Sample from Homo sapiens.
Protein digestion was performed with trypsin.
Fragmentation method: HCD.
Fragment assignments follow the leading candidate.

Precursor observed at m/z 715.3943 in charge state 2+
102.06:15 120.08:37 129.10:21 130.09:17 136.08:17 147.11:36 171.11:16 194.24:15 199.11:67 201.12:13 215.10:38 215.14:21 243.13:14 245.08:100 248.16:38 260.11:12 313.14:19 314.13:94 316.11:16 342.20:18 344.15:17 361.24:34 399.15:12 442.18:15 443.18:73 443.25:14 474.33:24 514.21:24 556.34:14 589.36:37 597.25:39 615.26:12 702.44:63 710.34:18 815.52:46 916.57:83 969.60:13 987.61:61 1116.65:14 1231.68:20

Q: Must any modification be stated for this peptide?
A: Yes, this peptide has acetylation on the N-terminus.

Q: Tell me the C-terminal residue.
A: Lysine, symbol K.

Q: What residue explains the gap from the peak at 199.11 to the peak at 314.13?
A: The step is 115.02; aspartate (D) has residue mass 115.03 and matches it.

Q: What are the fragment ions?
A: 147.11: y1 +K | 248.16: y2 +T | 361.24: y3 +L | 474.33: y4 +I | 589.36: y5 +D | 702.44: y6 +I | 815.52: y7 +I | 916.57: y8 +T | 987.61: y9 +A | 1116.65: y10 +E | 1231.68: y11 +D | 199.11: b2 +[+42.0106]-GV | 314.13: b3 +D | 443.18: b4 +E | 514.21: b5 +A | 615.26: b6 +T | 129.10: y1-H2O | 130.09: y1-NH3 | 969.60: y9-H2O | 597.25: b6-H2O | 710.34: b7-H2O | 171.11: a2 | 215.10: int. VD | 215.14: int. TI | 245.08: int. DE | 316.11: int. DEA | 342.20: int. IID | 344.15: int. VDE | 443.25: int. TIID | 102.06: immonium E

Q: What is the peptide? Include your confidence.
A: [+42.0106]-GVDEATIIDILTK
Certainty: near certain

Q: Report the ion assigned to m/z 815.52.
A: m/z 815.52: y7, the last 7 residues (IIDILTK), charge 1+.

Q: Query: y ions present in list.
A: y1, y2, y3, y4, y5, y6, y7, y8, y9, y10 and y11.